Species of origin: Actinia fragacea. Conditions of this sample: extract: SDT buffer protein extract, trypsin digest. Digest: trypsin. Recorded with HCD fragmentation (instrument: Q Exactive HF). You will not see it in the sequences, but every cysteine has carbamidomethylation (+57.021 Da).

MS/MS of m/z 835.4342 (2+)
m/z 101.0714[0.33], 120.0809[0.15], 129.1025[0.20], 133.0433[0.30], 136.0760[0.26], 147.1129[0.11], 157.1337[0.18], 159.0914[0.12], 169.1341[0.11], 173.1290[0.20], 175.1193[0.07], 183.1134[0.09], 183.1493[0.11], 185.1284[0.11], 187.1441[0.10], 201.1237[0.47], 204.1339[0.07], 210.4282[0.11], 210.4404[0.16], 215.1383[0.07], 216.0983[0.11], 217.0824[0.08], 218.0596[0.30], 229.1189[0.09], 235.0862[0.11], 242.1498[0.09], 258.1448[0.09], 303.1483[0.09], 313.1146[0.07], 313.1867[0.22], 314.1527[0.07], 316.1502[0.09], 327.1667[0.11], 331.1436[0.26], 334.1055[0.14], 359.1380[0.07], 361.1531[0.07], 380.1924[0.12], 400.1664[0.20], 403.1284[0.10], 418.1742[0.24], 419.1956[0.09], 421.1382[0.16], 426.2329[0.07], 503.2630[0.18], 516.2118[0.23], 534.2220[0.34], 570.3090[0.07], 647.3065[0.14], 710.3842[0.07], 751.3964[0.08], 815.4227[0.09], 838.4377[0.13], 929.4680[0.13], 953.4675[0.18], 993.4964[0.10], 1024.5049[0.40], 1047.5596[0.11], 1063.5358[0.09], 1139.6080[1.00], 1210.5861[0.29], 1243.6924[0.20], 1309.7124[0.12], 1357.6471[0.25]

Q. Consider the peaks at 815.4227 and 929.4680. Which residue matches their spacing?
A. gap=114.0453; residue=asparagine (N); residue mass=114.0429

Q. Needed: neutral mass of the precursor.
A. Using (m/z − 1.00728) × 2, the mass is 1668.854 Da.

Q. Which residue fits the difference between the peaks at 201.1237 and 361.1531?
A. Delta = 160.0294; match: cysteine (C) with carbamidomethylation (residue mass 160.0306).

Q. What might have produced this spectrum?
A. SLCGLPINTYFSAVK (prob. 99%)

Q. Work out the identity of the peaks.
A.
imm(F) 120.0809
y1-H2O 129.1025
imm(C(cam)) 133.0433
imm(Y) 136.0760
y1 147.1129
a2 173.1290
b2-H2O 183.1134
b2 201.1237
internal SAV 258.1448
internal LCG 331.1436
b3 361.1531
b4-H2O 400.1664
b4 418.1742
internal PINT 426.2329
y10 2+ 570.3090
y7 815.4227
y8 929.4680
y10 1139.6080
y12 1309.7124
Apparently also in the isolation window: ALQFWADQSSLTFR, 2+, precursor 835.42. Ions: y1 175.1193, b2 185.1284, b3 313.1867, y6 710.3842, y7 838.4377, y8 953.4675, y9 1024.5049, y10 1210.5861, y11 1357.6471